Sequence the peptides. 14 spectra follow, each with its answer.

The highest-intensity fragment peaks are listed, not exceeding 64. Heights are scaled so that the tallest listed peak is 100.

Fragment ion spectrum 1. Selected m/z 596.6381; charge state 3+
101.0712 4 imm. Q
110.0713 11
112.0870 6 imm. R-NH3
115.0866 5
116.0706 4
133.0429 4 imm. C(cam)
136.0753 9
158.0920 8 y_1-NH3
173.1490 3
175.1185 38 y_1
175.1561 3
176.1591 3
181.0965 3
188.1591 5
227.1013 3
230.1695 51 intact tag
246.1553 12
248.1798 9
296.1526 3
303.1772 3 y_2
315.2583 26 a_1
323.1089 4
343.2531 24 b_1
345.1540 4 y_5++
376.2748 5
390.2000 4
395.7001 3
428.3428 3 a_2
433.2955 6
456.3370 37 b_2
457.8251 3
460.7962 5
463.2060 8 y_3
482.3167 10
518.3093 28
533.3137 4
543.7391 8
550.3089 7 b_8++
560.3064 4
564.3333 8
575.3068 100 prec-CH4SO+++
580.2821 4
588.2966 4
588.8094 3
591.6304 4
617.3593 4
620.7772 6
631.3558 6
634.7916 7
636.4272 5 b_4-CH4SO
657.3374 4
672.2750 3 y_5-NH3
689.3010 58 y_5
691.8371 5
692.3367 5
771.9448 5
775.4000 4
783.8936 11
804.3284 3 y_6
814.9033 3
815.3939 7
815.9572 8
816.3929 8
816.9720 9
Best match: [TMT6plex]-ILPM[Oxidation]AGRDPEC[Carbamidomethyl]QR
How sure: confident, 99%
Calculated monoisotopic mass: 1786.9021 Da; Intensity explained: 59%; Bonds covered: 7 of 12; From protein: RNA polymerase-associated protein LEO1 (Leo1, Q5XJE5)

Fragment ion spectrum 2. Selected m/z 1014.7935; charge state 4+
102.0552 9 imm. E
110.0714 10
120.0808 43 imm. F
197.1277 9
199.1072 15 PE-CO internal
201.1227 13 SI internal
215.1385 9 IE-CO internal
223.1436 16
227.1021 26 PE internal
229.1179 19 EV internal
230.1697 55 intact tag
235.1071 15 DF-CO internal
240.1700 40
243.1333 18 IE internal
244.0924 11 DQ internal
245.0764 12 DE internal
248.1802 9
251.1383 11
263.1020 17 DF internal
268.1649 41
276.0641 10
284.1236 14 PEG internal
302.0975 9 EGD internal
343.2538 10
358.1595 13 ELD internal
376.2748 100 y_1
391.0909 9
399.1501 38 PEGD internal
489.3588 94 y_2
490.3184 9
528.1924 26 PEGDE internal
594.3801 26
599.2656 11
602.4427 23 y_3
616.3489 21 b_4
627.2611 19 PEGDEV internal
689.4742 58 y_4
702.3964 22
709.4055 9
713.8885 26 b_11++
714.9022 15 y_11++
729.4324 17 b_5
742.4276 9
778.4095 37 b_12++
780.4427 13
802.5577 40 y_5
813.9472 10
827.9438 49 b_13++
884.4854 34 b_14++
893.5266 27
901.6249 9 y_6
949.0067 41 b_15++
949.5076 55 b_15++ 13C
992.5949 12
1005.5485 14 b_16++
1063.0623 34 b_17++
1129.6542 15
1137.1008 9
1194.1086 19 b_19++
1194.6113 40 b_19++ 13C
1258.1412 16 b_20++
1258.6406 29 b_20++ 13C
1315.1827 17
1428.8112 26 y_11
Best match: [TMT6plex]-GSIEIPLRDTDEVIELDFDQLPEGDEVISILK[TMT6plex]
How sure: confident, 99%
Calculated monoisotopic mass: 4055.1608 Da; Intensity explained: 77%; Bonds covered: 18 of 31; From protein: RNA polymerase-associated protein CTR9 homolog (Ctr9, Q62018)

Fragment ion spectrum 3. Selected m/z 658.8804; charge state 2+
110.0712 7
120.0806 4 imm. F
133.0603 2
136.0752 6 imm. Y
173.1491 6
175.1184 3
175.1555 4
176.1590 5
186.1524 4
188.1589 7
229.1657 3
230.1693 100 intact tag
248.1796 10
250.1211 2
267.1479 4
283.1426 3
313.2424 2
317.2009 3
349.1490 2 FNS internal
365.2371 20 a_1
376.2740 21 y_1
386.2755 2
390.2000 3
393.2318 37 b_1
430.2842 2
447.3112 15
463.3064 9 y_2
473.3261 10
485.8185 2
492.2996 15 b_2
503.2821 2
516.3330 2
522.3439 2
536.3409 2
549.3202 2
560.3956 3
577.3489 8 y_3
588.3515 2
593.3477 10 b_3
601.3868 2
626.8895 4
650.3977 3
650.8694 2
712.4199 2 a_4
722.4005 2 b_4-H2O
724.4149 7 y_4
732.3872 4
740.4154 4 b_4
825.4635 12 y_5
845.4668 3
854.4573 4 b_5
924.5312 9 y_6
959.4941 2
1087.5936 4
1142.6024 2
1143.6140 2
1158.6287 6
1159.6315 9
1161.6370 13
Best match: [TMT6plex]-YVTFNSK[TMT6plex]
How sure: confident, 99%
Calculated monoisotopic mass: 1315.7542 Da; Intensity explained: 62%; Bonds covered: 6 of 6; From protein: Sodium-coupled neutral amino acid symporter 1 (Slc38a1, Q8K2P7)

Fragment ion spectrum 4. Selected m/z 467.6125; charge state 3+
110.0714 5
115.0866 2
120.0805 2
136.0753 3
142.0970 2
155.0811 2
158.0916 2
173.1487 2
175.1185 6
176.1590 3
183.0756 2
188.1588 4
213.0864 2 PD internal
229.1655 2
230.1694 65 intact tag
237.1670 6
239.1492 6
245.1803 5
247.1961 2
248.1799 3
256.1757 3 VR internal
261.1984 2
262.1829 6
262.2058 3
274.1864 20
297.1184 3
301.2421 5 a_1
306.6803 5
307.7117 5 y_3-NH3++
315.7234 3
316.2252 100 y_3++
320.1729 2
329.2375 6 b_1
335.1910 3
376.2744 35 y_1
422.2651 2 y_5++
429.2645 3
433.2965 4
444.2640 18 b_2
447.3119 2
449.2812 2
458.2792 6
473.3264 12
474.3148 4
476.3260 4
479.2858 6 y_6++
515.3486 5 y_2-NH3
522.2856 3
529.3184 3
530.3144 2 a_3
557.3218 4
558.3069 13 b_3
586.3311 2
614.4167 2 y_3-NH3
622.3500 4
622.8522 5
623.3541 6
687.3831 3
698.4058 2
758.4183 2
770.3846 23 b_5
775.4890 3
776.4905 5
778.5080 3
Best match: [TMT6plex]-VDNPDVRK[TMT6plex]
How sure: confident, 98%
Calculated monoisotopic mass: 1399.8189 Da; Intensity explained: 61%; Bonds covered: 5 of 7; From protein: Hepatoma-derived growth factor-related protein 2 (Hdgfl2, Q3UMU9)

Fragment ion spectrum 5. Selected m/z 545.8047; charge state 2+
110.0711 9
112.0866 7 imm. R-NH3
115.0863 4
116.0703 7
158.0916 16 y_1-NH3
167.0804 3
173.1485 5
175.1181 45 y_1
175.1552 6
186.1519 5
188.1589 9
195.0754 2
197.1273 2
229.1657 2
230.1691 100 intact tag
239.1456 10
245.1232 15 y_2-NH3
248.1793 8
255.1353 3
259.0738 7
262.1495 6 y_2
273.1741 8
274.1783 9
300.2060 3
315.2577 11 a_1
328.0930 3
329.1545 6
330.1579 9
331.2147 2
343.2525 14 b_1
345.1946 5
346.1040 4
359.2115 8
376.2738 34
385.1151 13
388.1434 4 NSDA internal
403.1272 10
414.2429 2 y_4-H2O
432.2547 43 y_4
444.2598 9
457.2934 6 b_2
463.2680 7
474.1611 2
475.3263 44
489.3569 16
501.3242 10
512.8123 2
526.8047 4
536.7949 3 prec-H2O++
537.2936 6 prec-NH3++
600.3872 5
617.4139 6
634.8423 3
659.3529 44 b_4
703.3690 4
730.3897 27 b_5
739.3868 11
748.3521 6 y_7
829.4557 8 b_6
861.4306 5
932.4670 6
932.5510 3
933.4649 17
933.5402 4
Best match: [TMT6plex]-LNSDAVSR
How sure: confident, 98%
Calculated monoisotopic mass: 1089.5981 Da; Intensity explained: 50%; Bonds covered: 6 of 7; From protein: GEM-interacting protein (Gmip, Q6PGG2)

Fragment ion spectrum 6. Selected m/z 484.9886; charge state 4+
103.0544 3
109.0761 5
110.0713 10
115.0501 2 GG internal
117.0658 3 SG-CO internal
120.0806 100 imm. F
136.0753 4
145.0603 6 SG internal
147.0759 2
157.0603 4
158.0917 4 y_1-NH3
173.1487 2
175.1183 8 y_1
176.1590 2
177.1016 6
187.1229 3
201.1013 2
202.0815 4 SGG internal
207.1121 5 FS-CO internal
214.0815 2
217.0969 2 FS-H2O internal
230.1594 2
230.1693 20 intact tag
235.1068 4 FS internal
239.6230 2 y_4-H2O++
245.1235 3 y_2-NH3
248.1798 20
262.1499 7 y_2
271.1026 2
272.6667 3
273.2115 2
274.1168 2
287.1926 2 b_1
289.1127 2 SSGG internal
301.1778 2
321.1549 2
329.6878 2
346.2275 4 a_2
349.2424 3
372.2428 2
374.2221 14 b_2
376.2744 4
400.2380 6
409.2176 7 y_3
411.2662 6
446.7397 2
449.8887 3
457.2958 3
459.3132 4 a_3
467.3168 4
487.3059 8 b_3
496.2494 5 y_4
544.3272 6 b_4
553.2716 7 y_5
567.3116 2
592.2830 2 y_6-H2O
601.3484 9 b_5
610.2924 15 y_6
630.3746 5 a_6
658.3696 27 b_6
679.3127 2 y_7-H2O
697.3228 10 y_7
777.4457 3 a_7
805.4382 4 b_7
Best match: [TMT6plex]-GSLGGGFSSGGFSGGSFSR
How sure: confident, 99%
Calculated monoisotopic mass: 1935.9278 Da; Intensity explained: 73%; Bonds covered: 14 of 18; From protein: Keratin, type I cytoskeletal 10 (KRT10, P13645)

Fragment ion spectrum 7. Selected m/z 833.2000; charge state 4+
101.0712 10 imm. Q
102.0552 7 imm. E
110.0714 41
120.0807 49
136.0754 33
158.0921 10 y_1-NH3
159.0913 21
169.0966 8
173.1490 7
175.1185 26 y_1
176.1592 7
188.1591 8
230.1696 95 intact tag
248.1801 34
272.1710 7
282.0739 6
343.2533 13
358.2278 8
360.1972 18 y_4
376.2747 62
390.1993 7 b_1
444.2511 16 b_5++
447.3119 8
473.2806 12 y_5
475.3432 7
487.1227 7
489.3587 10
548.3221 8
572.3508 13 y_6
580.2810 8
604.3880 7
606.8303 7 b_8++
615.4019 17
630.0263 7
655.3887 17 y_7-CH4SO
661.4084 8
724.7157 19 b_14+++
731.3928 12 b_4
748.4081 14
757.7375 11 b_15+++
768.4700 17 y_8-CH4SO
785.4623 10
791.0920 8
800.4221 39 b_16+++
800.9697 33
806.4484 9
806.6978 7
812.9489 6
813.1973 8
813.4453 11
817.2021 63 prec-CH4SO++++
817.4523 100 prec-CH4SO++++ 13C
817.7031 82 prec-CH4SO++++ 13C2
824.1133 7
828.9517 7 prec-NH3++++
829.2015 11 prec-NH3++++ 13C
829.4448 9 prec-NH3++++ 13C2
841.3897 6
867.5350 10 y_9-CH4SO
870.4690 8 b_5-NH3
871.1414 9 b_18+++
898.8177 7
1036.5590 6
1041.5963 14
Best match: [TMT6plex]-C[Carbamidomethyl]LLDRVPEEEK[TMT6plex]ETNVQVLM[Oxidation]VLGAGR
How sure: confident, 99%
Calculated monoisotopic mass: 3328.7889 Da; Intensity explained: 54%; Bonds covered: 12 of 24; From protein: Protein arginine N-methyltransferase 5 (Prmt5, Q8CIG8)

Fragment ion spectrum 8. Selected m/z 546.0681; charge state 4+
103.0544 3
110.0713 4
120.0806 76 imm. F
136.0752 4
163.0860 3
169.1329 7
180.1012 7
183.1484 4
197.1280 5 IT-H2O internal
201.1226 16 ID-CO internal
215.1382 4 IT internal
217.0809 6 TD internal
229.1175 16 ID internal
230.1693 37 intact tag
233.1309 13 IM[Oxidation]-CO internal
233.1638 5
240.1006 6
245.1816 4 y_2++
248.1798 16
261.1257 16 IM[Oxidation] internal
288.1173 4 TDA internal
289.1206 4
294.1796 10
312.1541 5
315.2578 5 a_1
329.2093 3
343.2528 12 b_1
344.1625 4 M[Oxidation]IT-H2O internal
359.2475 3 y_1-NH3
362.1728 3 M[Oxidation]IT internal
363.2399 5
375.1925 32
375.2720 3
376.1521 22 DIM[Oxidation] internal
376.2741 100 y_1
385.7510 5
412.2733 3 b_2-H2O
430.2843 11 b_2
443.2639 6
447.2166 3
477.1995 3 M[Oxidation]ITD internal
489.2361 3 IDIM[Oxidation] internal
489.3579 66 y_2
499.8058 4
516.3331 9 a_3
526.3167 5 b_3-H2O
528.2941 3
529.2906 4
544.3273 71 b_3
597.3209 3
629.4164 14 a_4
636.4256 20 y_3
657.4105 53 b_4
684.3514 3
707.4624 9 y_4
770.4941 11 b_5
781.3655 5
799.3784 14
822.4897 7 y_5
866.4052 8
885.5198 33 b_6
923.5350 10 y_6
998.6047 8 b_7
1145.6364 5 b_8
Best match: [TMT6plex]-ISNLIDIM[Oxidation]ITDAFLK[TMT6plex]
How sure: confident, 99%
Calculated monoisotopic mass: 2180.2532 Da; Intensity explained: 79%; Bonds covered: 14 of 14; From protein: Deoxynucleoside triphosphate triphosphohydrolase SAMHD1 (Samhd1, Q60710)

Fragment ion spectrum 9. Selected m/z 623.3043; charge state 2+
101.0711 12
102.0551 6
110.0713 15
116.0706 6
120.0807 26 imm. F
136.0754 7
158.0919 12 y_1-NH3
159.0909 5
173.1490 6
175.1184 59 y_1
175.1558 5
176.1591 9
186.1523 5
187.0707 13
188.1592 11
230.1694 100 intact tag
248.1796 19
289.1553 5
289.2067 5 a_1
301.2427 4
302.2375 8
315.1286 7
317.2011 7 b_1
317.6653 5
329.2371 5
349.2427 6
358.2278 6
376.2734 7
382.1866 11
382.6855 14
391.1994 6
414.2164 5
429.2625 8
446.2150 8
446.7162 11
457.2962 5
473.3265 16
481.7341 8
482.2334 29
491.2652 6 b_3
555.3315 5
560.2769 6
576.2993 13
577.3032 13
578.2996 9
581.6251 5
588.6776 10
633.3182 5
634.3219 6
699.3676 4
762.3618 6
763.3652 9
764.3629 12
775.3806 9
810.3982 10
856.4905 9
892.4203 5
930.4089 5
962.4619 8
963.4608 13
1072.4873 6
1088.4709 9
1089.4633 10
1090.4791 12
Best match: [TMT6plex]-SSSFGNFDR
How sure: probable, 90%
Calculated monoisotopic mass: 1244.5989 Da; Intensity explained: 30%; Bonds covered: 3 of 8

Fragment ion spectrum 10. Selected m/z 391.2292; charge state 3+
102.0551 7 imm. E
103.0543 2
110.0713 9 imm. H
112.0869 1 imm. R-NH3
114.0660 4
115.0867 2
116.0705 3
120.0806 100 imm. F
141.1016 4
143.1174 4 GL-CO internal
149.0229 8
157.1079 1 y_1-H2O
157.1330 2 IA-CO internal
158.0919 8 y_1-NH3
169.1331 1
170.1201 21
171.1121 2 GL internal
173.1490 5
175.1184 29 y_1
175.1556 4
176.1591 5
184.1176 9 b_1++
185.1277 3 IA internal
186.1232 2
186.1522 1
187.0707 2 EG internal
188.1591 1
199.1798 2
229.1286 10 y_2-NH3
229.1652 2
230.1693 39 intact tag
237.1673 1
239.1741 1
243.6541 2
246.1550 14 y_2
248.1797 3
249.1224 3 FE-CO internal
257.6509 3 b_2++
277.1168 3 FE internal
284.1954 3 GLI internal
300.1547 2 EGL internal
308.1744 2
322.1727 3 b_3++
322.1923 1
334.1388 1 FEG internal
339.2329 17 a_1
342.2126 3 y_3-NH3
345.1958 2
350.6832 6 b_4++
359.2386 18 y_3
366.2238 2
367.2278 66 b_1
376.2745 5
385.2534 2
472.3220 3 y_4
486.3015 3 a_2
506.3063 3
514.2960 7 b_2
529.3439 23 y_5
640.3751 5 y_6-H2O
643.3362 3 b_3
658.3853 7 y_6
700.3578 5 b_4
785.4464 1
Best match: [TMT6plex]-HFEGLIAR
How sure: confident, 99%
Calculated monoisotopic mass: 1170.6712 Da; Intensity explained: 82%; Bonds covered: 7 of 7; From protein: Exocyst complex component 1 (Exoc1, Q8R3S6)

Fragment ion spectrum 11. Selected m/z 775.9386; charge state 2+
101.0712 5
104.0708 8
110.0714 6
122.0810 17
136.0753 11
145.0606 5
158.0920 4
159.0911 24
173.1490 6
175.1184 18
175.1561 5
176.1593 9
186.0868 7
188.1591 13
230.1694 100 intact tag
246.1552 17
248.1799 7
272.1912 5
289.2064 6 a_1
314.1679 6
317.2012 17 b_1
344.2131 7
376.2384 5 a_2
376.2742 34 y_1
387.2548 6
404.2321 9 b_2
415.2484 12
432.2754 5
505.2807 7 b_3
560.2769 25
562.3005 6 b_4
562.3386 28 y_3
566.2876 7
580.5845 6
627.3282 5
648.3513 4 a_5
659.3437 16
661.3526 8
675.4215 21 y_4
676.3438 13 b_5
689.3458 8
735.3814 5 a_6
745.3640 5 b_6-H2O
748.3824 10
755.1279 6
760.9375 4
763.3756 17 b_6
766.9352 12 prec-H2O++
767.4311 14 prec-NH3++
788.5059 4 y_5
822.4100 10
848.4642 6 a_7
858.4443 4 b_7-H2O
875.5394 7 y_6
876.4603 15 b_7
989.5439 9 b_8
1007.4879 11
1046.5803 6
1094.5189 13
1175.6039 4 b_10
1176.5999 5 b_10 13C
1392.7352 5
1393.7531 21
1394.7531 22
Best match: [TMT6plex]-SSTGNSILGEK[TMT6plex]
How sure: confident, 99%
Calculated monoisotopic mass: 1549.8717 Da; Intensity explained: 48%; Bonds covered: 9 of 10; From protein: GTPase IMAP family member 4 (Gimap4, Q99JY3)

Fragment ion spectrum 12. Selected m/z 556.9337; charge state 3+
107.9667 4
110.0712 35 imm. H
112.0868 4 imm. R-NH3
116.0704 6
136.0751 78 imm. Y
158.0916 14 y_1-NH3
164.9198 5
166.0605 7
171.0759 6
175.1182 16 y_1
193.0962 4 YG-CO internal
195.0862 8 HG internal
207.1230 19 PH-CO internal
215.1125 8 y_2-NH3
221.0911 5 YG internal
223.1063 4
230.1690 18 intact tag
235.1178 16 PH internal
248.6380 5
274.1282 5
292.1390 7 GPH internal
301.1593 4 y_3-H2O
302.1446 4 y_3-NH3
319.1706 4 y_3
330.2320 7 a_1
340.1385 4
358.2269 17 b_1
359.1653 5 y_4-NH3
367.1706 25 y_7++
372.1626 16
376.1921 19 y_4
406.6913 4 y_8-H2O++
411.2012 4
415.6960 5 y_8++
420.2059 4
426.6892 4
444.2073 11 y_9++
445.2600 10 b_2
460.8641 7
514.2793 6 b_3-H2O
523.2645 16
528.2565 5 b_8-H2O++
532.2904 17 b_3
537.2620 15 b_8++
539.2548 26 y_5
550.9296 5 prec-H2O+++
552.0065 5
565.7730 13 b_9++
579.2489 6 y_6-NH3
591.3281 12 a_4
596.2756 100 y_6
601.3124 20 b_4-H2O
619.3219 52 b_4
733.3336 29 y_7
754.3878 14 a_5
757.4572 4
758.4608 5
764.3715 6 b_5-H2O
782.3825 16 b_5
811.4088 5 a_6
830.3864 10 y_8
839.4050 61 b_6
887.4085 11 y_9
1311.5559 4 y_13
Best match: [TMT6plex]-QSSSYGPHGYGSGR
How sure: confident, 99%
Calculated monoisotopic mass: 1667.7855 Da; Intensity explained: 88%; Bonds covered: 12 of 13; From protein: Hornerin (HRNR, Q86YZ3)

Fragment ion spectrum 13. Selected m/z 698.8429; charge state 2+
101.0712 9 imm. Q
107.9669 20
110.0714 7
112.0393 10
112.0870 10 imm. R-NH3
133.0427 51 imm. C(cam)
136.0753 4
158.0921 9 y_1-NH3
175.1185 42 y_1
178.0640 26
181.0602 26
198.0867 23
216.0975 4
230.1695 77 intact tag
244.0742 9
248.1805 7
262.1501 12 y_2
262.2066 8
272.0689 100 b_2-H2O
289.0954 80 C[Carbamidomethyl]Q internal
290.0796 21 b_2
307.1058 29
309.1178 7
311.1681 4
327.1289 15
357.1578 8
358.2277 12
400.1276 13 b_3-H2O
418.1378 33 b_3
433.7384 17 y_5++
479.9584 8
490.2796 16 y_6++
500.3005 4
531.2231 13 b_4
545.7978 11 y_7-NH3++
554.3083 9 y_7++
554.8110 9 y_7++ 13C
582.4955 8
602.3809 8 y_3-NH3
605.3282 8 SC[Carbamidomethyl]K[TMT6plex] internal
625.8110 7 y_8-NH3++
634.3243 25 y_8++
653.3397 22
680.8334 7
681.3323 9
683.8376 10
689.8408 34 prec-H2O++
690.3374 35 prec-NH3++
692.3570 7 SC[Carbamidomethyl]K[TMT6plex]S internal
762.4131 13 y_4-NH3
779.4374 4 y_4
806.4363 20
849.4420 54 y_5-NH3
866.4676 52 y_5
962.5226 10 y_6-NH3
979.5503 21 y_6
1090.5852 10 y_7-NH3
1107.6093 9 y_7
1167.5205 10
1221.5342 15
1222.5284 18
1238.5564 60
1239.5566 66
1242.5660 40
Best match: [Acetyl]-SC[Carbamidomethyl]QISC[Carbamidomethyl]K[TMT6plex]SR
How sure: confident, 99%
Calculated monoisotopic mass: 1395.6802 Da; Intensity explained: 61%; Bonds covered: 7 of 8; From protein: Keratin, type II cytoskeletal 2 epidermal (KRT2, P35908)

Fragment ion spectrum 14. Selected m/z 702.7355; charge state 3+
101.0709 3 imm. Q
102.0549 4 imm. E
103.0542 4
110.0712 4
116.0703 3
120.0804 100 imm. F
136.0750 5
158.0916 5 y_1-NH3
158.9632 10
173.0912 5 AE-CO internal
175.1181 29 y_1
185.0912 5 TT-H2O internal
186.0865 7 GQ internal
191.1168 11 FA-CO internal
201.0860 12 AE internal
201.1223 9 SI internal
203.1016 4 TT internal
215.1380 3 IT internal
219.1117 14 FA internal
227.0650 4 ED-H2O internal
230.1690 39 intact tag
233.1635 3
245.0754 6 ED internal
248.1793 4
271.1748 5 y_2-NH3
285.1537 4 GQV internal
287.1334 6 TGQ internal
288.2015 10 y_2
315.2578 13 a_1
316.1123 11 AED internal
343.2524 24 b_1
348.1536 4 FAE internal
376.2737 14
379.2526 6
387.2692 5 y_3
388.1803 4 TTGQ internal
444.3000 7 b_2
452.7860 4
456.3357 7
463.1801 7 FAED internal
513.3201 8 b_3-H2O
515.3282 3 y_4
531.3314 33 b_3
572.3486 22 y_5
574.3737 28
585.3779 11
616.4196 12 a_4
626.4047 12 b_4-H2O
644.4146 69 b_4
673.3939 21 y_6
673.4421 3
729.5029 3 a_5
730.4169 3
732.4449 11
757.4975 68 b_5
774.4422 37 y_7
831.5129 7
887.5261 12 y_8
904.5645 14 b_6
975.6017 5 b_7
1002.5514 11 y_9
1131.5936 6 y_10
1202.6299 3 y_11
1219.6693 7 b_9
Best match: [TMT6plex]-LTSIIFAEDITTGQVLR
How sure: confident, 99%
Calculated monoisotopic mass: 2105.1935 Da; Intensity explained: 85%; Bonds covered: 16 of 16; From protein: Nuclear pore membrane glycoprotein 210 (Nup210, Q9QY81)

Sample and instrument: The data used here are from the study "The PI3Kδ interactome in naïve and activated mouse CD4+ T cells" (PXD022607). The biological material was derived from Mus musculus. Affinity purification of biotin-tagged PI3K p110δ from primary mouse CD4+ T cells, compared with control purifications from BirA-only mice, identifies the p110δ interactome. Purifications from unstimulated and TCR-stimulated cells were compared, and the interactome of naïve CD4+ T cells was compared with that of IL-2-expanded T cell blasts. Three independent experiments were TMT10plex-labelled and pooled. Recorded for this sample: material: CD4+ T cell blasts; extract: streptavidin affinity purification; mixed: p110δ-AviTag vs control pull-down, unstimulated vs TCR-stimulated. The proteins underwent trypsin digestion. The measurements used Q Exactive Plus as the mass spectrometer and HCD for fragmentation.